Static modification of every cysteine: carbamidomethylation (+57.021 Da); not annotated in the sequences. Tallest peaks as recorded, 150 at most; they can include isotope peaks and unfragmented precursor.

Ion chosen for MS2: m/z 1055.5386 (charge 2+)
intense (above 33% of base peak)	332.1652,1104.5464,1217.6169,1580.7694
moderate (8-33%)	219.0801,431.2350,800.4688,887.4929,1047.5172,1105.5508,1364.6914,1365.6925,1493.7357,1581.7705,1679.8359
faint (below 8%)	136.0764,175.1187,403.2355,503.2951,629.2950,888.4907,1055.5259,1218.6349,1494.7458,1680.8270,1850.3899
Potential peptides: {"SMLVVSEFIGCSPSLSGAIR": "confident"}
Mods: only the fixed ones | Precursor mass error: +1.3 ppm | Share of listed intensity explained: 95% | Order not fixed by the main ion series: S1-M2, P13-L15, S16-I19
Labelled peaks:
- 175.1187: y1
- 219.0801: b2
- 332.1652: b3
- 403.2355: a4
- 431.2350: b4
- 503.2951: y5
- 800.4688: y8
- 887.4929: y9
- 888.4907: y9 M+1
- 1047.5172: y10
- 1104.5464: y11
- 1105.5508: y11 M+1
- 1217.6169: y12
- 1364.6914: y13
- 1365.6925: y13 M+1
- 1493.7357: y14
- 1494.7458: y14 M+1
- 1580.7694: y15
- 1581.7705: y15 M+1
- 1679.8359: y16
- 1680.8270: y16 M+1

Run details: Digest: trypsin. Measurements were performed with Q Exactive as the instrument.